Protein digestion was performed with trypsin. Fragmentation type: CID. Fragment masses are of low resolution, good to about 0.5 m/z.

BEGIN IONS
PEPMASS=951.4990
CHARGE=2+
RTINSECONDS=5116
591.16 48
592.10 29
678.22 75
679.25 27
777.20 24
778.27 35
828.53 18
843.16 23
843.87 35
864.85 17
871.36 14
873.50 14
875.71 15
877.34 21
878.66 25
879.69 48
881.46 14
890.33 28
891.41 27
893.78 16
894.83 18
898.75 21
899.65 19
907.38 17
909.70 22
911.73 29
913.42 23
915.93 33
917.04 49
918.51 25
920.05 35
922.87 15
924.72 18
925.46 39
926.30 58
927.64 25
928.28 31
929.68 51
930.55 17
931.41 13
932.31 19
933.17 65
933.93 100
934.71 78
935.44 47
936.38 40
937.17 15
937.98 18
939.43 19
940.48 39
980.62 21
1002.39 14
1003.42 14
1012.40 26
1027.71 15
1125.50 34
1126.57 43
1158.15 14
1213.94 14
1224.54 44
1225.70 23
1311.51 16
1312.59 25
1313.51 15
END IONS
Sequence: VLDELEEALLVSDFGPR
Estimated probability: 0.90
Calculated mass: 1900.9782 Da
Precursor mass error: +2.8 ppm
Matched intensity: 20%
Bonds covered: 5 of 16
Observed mass: 1900.983 Da
Interpreted peaks:
y6: 678.22
y5: 591.16
b11: 1224.54
b10: 1125.50
y8: 890.33
y6 iso1: 679.25
b9: 1012.40
y7: 777.20
b11 iso1: 1225.70
b12: 1311.51
a8: 871.36
y9: 1003.42